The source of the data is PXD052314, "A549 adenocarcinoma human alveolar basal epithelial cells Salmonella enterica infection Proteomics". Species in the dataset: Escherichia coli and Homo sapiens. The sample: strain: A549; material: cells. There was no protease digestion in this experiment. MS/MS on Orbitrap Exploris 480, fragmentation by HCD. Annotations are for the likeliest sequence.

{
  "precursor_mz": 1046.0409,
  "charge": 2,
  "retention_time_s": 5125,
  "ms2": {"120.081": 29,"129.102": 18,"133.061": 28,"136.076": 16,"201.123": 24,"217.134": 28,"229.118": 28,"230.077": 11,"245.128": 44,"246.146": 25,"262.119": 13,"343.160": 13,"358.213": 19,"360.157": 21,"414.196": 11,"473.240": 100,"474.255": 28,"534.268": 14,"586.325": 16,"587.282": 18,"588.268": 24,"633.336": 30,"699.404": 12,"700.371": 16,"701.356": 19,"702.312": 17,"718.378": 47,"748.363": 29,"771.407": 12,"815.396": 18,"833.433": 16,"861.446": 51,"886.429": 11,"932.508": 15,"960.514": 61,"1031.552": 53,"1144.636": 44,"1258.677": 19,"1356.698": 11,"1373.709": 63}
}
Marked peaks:
* 133.06 = y(1)
* 246.15 = y(2)
* 474.26 = y(4)
* 718.38 = y(6)
* 262.12 = b(2)
* 534.27 = b(5)
* 633.34 = b(6)
* 748.36 = b(7)
* 861.45 = b(8)
* 960.51 = b(9)
* 1031.55 = b(10)
* 1144.64 = b(11)
* 1258.68 = b(12)
* 1373.71 = b(13)
* 229.12 = y(2)-NH3
* 343.16 = y(3)-H2O
* 700.37 = y(6)-H2O
* 701.36 = y(6)-NH3
* 815.40 = y(7)-H2O
* 217.13 = int PF-CO
* 230.08 = int ND
* 245.13 = int PF
* 358.21 = int PFI
* 360.16 = int DPF
* 414.20 = int AIND
* 473.24 = int DPFI
* 586.33 = int PFIDL
* 120.08 = imm F
Match: FNSGKVDIVAINDPFIDLN [firm, 99%]
PTMs: none; Monoisotopic mass: 2090.0684 Da; Share of listed intensity explained: 82%; Cleavages seen: 13 of 18; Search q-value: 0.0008; Protein: Glyceraldehyde-3-phosphate dehydrogenase (GAPDH, P04406); Organism: Homo sapiens; Precursor neutral mass: 2090.067 Da; Stretches of unproven order: F1-N2, S3-K5, P14-F15, I16-D17